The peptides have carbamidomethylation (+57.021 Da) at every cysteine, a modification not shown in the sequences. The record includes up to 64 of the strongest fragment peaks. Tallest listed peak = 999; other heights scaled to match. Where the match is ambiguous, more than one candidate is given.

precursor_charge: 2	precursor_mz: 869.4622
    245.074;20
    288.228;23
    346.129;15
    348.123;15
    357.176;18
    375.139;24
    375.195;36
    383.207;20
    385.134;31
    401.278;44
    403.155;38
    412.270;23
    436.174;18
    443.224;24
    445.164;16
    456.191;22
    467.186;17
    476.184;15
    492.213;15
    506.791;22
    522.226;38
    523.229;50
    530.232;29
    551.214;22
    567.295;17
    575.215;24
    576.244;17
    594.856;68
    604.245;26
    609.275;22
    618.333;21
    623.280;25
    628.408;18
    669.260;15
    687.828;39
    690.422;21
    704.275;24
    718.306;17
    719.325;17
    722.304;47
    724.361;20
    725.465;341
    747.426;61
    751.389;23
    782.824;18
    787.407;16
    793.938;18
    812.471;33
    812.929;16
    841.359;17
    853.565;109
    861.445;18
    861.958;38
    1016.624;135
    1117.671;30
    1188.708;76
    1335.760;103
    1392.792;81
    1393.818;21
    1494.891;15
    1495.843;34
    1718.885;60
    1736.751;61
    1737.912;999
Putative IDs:
1. DETGFATYKPQVIIR [99%]
Elemental formula: C79H124N20O24
Monoisotopic mass: 1736.9097 Da
Error: +0.1 ppm
Explained intensity: 64%
Species: Mus musculus
Precursor neutral mass: 1736.910 Da
Stretches of unproven order: D1-E2, Q11-R15
Assignments:
245.07: b2
346.13: b3
385.13: b4-H2O
594.86: y10++
628.41: y5
704.28: b7-H2O
722.30: b7
725.47: y6
747.43: y13++
853.57: y7
1016.62: y8
1117.67: y9
1188.71: y10
1335.76: y11
1392.79: y12
1737.91: precursor

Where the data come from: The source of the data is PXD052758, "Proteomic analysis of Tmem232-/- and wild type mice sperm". Material from Mus musculus was analysed. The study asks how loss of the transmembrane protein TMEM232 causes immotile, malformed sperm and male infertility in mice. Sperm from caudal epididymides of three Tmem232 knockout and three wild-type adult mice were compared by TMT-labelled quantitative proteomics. Conditions of this sample: material: sperm from caudal epididymis; time: 8 weeks old; multiplexed genotypes: Tmem232 knockout and wild type. The protease here was trypsin. The mass spectrometer used for acquisition was timsTOF Pro. These are deconvoluted peaks, so an ion of higher charge, the precursor included, can appear at its 1+ m/z.